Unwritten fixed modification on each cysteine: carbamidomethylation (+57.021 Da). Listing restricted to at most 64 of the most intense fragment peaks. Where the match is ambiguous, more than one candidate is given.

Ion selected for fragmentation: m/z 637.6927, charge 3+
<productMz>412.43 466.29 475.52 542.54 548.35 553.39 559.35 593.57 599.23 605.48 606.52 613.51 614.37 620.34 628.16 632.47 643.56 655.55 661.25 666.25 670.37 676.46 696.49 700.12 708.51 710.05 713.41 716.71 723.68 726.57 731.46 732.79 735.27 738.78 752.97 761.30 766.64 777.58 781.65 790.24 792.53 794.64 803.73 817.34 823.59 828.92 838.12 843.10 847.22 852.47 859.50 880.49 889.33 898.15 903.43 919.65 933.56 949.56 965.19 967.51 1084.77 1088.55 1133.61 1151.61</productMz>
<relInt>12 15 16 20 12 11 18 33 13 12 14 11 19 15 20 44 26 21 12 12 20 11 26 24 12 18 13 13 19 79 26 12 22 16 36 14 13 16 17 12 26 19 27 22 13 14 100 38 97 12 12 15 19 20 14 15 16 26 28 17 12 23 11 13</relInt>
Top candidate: TAQKIIAPPGGRSNITSLS [0.99]
Molecular formula: C82H143N25O27
Calculated mass: 1910.0585 Da
Precursor error: -1.2 ppm
Matched intensity: 36%
Residues whose order the peaks leave open: T1-I5, P9-N14, L18-S19
Fragment ions: b8++ or b4-NH3 = 412.43 | b5 = 542.54 | y12++ = 593.57 | b6 = 655.55 | b14++ = 696.49 | b7-H2O = 708.51 | b7 = 726.57 | b15++ = 752.97 | b16++ = 803.73 | b8 = 823.59 | b17-H2O++ = 838.12 | b17++ = 847.22 | y11 = 1088.55

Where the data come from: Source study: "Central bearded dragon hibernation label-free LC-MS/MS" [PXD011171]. Sample species: Pogona vitticeps. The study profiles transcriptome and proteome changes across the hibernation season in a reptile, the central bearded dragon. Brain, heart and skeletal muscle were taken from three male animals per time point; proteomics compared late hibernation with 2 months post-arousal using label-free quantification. The proteins were cleaved with trypsin. Spectrometer: Orbitrap Fusion Lumos. Expect fragment mass errors of up to 0.5 m/z.